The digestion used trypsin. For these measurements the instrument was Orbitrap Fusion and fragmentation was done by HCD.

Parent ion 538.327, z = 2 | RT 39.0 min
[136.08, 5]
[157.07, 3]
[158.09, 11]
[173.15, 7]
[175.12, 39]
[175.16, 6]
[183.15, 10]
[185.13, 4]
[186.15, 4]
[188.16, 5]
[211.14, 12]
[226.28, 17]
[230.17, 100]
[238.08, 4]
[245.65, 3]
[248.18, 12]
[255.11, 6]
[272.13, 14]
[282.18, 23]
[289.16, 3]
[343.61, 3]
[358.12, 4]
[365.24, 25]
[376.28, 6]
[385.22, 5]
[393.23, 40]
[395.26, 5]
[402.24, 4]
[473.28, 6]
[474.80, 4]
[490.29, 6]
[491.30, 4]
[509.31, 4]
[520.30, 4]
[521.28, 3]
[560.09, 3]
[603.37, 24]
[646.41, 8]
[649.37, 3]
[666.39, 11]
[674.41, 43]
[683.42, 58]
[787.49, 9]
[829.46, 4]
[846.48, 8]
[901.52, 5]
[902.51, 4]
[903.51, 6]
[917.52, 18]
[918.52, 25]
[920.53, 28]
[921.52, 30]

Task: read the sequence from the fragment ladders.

Precursor m/z 538.327 at 2+ works out to 1074.639 Da neutral mass.

For the y series, read from the C-terminus and start from water plus a proton (19.018):
y1 175.12: +156.10 = R
y2 289.16: +114.04 = N
y3 402.24: +113.08 = L/I
y4 473.28: +71.04 = A
y6 683.42: +210.14 = a gap, perhaps L/I + P
From the last y ion up to MH+: 392.23 = Y with the terminal +229.16

The b-ion series, read from the N-terminus, with a start of 1.007 (one proton):
b1 393.23: +392.22 = Y with the terminal +229.16
b2 490.29: +97.06 = P
b3 603.37: +113.08 = L/I
b4 674.41: +71.04 = A
b5 787.49: +113.08 = L/I
b6 901.52: +114.03 = N
From the final b ion to the full peptide (MH+, water subtracted): 156.12 = R

The matching sequence is (+229.16)-YPLALNR, which has a calculated mass of 1074.639 Da. The mass differences alone cannot distinguish L from I.

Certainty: confident, 99%
Fragment assignments:
y1 +R	175.12
y2 +N	289.16
y3 +L	402.24
y4 +A	473.28
y6 +PL	683.42
b1 +(+229.16)-Y	393.23
b2 +P	490.29
b3 +L	603.37
b4 +A	674.41
b5 +L	787.49
b6 +N	901.52
y1-NH3	158.09
y2-NH3	272.13
y3-NH3	385.22
y6-NH3	666.39
a1	365.24
a4	646.41
PL-CO internal	183.15
LA internal	185.13
PL internal	211.14
PLA internal	282.18
PLAL internal	395.26
immonium Y	136.08
cleaved tag	230.17